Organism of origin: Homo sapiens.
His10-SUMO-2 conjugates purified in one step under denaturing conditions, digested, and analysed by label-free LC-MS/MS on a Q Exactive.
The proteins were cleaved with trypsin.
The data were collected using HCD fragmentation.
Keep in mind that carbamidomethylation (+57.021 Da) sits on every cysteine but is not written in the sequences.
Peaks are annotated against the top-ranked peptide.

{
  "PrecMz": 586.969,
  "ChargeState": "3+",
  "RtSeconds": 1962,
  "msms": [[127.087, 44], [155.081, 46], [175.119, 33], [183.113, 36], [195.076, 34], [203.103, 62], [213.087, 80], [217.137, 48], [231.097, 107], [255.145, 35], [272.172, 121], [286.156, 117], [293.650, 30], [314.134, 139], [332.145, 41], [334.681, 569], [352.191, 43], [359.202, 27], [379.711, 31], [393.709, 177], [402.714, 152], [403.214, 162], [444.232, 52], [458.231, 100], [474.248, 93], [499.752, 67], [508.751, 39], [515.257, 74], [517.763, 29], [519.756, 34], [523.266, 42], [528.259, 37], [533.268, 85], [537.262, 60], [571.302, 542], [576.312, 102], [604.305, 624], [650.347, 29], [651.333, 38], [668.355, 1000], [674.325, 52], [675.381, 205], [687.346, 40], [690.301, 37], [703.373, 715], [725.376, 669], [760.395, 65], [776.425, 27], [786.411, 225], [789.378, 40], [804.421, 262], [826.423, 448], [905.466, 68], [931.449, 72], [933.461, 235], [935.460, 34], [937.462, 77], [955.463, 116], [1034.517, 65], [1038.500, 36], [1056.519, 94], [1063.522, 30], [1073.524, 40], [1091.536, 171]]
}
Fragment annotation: 175.12 -> y1 | 272.17 -> y2 | 403.21 -> y3 | 474.25 -> y4 | 571.30 -> y5 | 286.16 -> y5^2 | 668.36 -> y6 | 334.68 -> y6^2 | 725.38 -> y7 | 826.42 -> y8 | 955.46 -> y9 | 1056.52 -> y10 | 359.20 -> b3 | 533.27 -> b5 | 604.31 -> b6 | 703.37 -> b7 | 352.19 -> b7^2 | 804.42 -> b8 | 402.71 -> b8^2 | 933.46 -> b9 | 1034.52 -> b10 | 517.76 -> b10^2 | 1091.54 -> b11 | 255.15 -> y2-17 | 651.33 -> y6-17 | 937.46 -> y9-18 | 1038.50 -> y10-18 | 519.76 -> y10-18^2 | 515.26 -> b5-18 | 293.65 -> b6-18^2 | 786.41 -> b8-18 | 393.71 -> b8-18^2 | 458.23 -> b9-18^2 | 508.75 -> b10-18^2 | 1073.52 -> b11-18 | 537.26 -> b11-18^2 | 576.31 -> a6 | 675.38 -> a7 | 776.43 -> a8 | 905.47 -> a9 | 127.09 -> int GP-28 | 155.08 -> int GP | 203.10 -> int TT | 213.09 -> int TE-18 | 231.10 -> int TE | 314.13 -> int TET-18 | 332.15 -> int TET
ID: RTTSSAVTETGPPAMPR, 99%
Modifications: none | Molecular formula: C72H123N23O26S | Monoisotopic mass: 1757.8730 Da | Share of listed intensity explained: 92% | Neutral mass: 1757.885 Da